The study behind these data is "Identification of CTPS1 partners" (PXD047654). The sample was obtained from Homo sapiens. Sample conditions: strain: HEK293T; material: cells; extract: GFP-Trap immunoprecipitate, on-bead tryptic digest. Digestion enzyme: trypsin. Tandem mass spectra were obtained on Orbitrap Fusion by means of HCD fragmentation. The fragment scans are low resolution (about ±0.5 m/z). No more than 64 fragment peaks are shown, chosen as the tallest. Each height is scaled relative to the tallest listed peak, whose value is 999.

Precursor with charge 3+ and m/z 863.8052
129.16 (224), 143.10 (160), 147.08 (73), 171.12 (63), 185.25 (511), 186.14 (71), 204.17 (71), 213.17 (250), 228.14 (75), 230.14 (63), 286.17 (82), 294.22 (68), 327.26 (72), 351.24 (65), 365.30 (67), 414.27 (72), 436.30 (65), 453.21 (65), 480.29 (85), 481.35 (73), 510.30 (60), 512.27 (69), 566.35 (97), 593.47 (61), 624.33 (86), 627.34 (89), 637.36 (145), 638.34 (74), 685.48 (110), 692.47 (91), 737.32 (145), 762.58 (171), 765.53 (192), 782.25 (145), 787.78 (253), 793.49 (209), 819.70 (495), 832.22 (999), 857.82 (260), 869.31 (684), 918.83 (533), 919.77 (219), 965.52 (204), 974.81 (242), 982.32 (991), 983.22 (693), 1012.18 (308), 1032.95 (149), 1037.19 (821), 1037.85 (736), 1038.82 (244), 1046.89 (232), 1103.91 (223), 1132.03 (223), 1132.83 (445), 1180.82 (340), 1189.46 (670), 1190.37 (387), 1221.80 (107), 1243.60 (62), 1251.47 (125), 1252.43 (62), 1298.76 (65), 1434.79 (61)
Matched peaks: y1 = 147.08, y2 = 204.17, y3 = 351.24, y5 = 566.35, y6 = 637.36, y7 = 765.53, y9 = 965.52, y11 = 1221.80, y15²⁺ = 819.70, y16²⁺ = 869.31, y17²⁺ = 918.83, y18²⁺ = 982.32, y19²⁺ = 1046.89, y20²⁺ = 1103.91, y21²⁺ = 1132.03, y22²⁺ = 1189.46, y22³⁺ = 793.49, b2 = 213.17, b3 = 327.26, y1-H2O = 129.16, b5-H2O = 480.29, b7-NH3 = 737.32, a2 = 185.25, precursor-H2O³⁺ = 857.82, y6 13C = 638.34
Putative peptide: VLNGNQQVVDTSLKQTVKANTFGK (99%)
Monoisotopic mass: 2588.3922 Da
Error: +0.6 ppm
Matched intensity: 46%
Cleavages seen: 16 of 23
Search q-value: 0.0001
Organism: Homo sapiens
Order not fixed by the main ion series: V1-L2, D10-L13, K14-Q15, T16-V17, N20-T21